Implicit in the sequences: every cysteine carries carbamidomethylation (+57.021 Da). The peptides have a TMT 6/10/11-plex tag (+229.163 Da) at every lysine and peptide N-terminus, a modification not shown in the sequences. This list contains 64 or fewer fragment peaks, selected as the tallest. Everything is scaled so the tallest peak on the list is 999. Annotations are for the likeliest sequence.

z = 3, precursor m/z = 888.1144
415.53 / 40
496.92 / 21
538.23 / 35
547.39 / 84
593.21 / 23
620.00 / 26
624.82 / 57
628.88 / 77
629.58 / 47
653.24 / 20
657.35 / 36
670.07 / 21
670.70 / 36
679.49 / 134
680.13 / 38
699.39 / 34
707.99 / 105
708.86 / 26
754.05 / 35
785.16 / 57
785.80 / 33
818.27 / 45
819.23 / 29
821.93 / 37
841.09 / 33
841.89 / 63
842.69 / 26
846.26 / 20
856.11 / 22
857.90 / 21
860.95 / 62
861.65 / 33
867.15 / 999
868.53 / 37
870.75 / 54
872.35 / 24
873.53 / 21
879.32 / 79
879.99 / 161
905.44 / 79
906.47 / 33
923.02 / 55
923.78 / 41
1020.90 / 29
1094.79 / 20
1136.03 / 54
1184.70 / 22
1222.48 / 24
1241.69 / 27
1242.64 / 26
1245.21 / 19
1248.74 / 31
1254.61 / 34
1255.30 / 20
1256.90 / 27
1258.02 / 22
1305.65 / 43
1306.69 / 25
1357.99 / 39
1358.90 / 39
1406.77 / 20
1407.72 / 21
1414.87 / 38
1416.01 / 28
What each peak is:
905.44 y8
1248.74 y11 +PMD
624.82 y11(2+)
1305.65 y12 +G
1406.77 y13 +T
496.92 b4(2+)
547.39 b5(2+) +T
1256.90 b6 +Y
628.88 b6(2+)
679.49 b7(2+) +T
1414.87 b8 +G
707.99 b8(2+)
923.02 b12(2+)
906.47 y8 M+1
1258.02 b6 M+1
1306.69 y12 M+1
1407.72 y13 M+1
1416.01 b8 M+1
Candidate peptides:
  KLEYTYTGPMDSPQAEAM(ox)R (0.99)
Precursor mass error: +1.1 ppm
Share of listed intensity explained: 25%
Backbone bonds with an ion: 7 of 18
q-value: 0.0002
Protein: Small nuclear ribonucleoprotein component (PAPYR_3939, A0ABQ8UKZ9)
Position in protein: 492-510
Protein's organism: Paratrimastix pyriformis

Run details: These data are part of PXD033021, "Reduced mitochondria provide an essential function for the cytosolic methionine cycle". The sample material stems from Paratrimastix pyriformis. Proteolysis was carried out with trypsin. The instrument in this experiment was Orbitrap Fusion; ions were fragmented by CID. Fragment masses are of low resolution, good to about 0.5 m/z.